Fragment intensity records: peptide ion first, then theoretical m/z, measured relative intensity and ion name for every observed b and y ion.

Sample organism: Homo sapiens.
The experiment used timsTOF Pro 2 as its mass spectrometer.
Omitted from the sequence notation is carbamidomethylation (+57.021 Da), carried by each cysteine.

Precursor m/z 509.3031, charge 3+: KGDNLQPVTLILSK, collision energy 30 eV
[264.642, 0.47] "b5++"; [347.229, 0.34] "y3+"; [415.194, 0.43] "b4+"; [435.787, 0.59] "y8++"; [460.313, 0.58] "y4+"; [477.256, 0.40] "b9++";
[528.278, 0.67] "b5+"; [573.397, 0.28] "y5+"; [646.882, 0.32] "b12++"; [656.336, 0.70] "b6+"; [674.445, 1.00] "y6+"; [773.513, 0.45] "y7+";
[870.566, 0.74] "y8+"; [1066.589, 0.25] "b10+"

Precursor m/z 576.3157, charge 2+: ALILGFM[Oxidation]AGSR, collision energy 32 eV
[298.213, 1.00] "b3+"; [537.245, 0.51] "y5+"; [684.313, 0.35] "y6+"; [741.335, 0.67] "y7+"; [854.419, 0.74] "y8+"; [967.503, 0.42] "y9+";
[977.512, 0.25] "b10+"

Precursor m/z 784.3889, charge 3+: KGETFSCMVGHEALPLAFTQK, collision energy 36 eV
[416.214, 0.44] "b4+"; [549.241, 0.64] "b10++"; [594.325, 0.99] "y5+"; [617.771, 0.82] "b11++"; [627.846, 1.00] "y11++"; [682.292, 0.76] "b12++";
[707.409, 0.38] "y6+"; [774.353, 0.74] "b14++"; [804.461, 0.59] "y7+"; [851.426, 0.66] "y15++"; [879.421, 0.67] "b16++"; [917.545, 0.49] "y8+";
[941.386, 0.63] "b8+"; [988.474, 0.92] "b18++"; [988.583, 0.50] "y9+"; [1019.000, 0.90] "y18++"; [1097.475, 0.88] "b10+"; [1117.625, 0.75] "y10+";
[1234.534, 0.34] "b11+"; [1434.614, 0.33] "b13+"

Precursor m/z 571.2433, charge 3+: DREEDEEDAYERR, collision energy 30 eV
[312.167, 0.19] "y4++"; [347.685, 0.94] "y5++"; [405.199, 0.81] "y6++"; [530.221, 1.00] "b4+"; [534.241, 0.72] "y8++"; [645.247, 0.58] "b5+";
[656.276, 0.68] "y10++"; [720.797, 0.58] "y11++"; [774.290, 0.40] "b6+"; [903.333, 0.37] "b7+"; [938.433, 0.06] "y7+"; [1018.360, 0.60] "b8+";
[1252.460, 0.64] "b10+"

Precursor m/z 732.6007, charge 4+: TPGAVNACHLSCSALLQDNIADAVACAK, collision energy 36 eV
[256.129, 0.10] "b3+"; [327.166, 0.19] "b4+"; [378.181, 0.12] "y3+"; [426.235, 0.23] "b5+"; [449.218, 0.22] "y4+"; [454.706, 0.18] "b9++";
[511.248, 0.16] "b10++"; [540.278, 0.10] "b6+"; [548.286, 0.18] "y5+"; [554.764, 0.14] "b11++"; [619.323, 0.39] "y6+"; [634.779, 0.04] "b12++";
[638.304, 0.14] "y12++"; [678.295, 0.48] "b13++"; [694.846, 0.12] "y13++"; [713.814, 0.37] "b14++"; [734.350, 0.87] "y7+"; [770.356, 0.52] "b15++";
[771.345, 0.15] "b8+"; [805.387, 1.00] "y8+"; [826.898, 0.50] "b16++"; [830.422, 0.07] "y16++"; [890.927, 0.11] "b17++"; [908.404, 0.08] "b9+";
[918.471, 0.10] "y9+"; [948.441, 0.22] "b18++"; [1005.462, 0.42] "b19++"; [1021.488, 0.08] "b10+"; [1032.514, 0.13] "y10+"; [1062.004, 0.15] "b20++";
[1108.520, 0.07] "b11+"; [1147.541, 0.08] "y11+"; [1190.555, 0.13] "b23++"; [1268.551, 0.04] "b12+"; [1275.600, 0.08] "y12+"; [1275.607, 0.10] "b25++";
[1426.620, 0.08] "b14+"

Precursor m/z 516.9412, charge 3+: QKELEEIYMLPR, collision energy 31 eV
[272.172, 0.17] "y2+"; [385.256, 0.30] "y3+"; [386.203, 0.25] "b3+"; [499.287, 0.10] "b4+"; [516.296, 1.00] "y4+"; [582.310, 0.08] "y9++";
[628.330, 0.14] "b5+"; [679.360, 0.47] "y5+"; [757.373, 0.15] "b6+"; [792.444, 0.17] "y6+"; [870.457, 0.20] "b7+"; [921.486, 0.09] "y7+";
[1033.520, 0.20] "b8+"

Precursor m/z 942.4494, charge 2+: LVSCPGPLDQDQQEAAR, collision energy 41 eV
[317.193, 0.48] "y3+"; [446.236, 0.23] "y4+"; [460.222, 0.46] "b4+"; [557.275, 0.45] "b5+"; [574.294, 0.32] "y5+"; [614.297, 0.34] "b6+";
[702.353, 1.00] "y6+"; [711.349, 0.42] "b7+"; [817.380, 0.34] "y7+"; [824.433, 0.31] "b8+"; [939.460, 0.15] "b9+"; [945.438, 0.40] "y8+";
[1060.465, 0.20] "y9+"; [1067.519, 0.37] "b10+"; [1270.602, 0.29] "y11+"; [1424.676, 0.63] "y13+"; [1671.739, 0.20] "y15+"

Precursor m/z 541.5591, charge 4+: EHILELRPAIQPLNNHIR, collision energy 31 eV
[267.109, 0.29] "b2+"; [288.203, 0.27] "y2+"; [380.193, 0.29] "b3+"; [425.262, 0.61] "y3+"; [530.301, 0.41] "b9++"; [539.305, 0.29] "y4+";
[586.843, 0.34] "b10++"; [622.320, 0.12] "b5+"; [650.872, 0.51] "b11++"; [653.348, 0.59] "y5+"; [699.399, 0.32] "b12++"; [766.432, 0.19] "y6+";
[835.976, 0.33] "y14++"; [863.485, 1.00] "y7+"; [991.543, 0.02] "y8+"; [1059.595, 0.35] "b9+"

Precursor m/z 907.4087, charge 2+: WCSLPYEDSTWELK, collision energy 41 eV
[347.117, 0.92] "b2+"; [434.149, 0.53] "b3+"; [547.233, 0.81] "b4+"; [575.319, 0.54] "y4+"; [644.286, 0.35] "b5+"; [763.398, 0.70] "y6+";
[878.425, 0.54] "y7+"; [936.392, 0.53] "b7+"; [1267.584, 1.00] "y10+"; [1467.700, 0.53] "y12+"

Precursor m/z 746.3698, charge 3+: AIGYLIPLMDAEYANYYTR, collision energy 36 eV
[358.672, 0.54] "y5++"; [405.213, 0.49] "b4+"; [439.230, 0.44] "y3+"; [475.722, 0.54] "y7++"; [518.297, 1.00] "b5+"; [602.293, 0.39] "y4+";
[631.381, 0.64] "b6+"; [633.275, 0.54] "y10++"; [716.336, 0.29] "y5+"; [728.434, 0.24] "b7+"; [787.373, 0.45] "y6+"; [803.864, 0.60] "y13++";
[841.518, 0.32] "b8+"; [860.406, 0.56] "y14++"; [950.437, 0.41] "y7+"; [1079.479, 0.50] "y8+"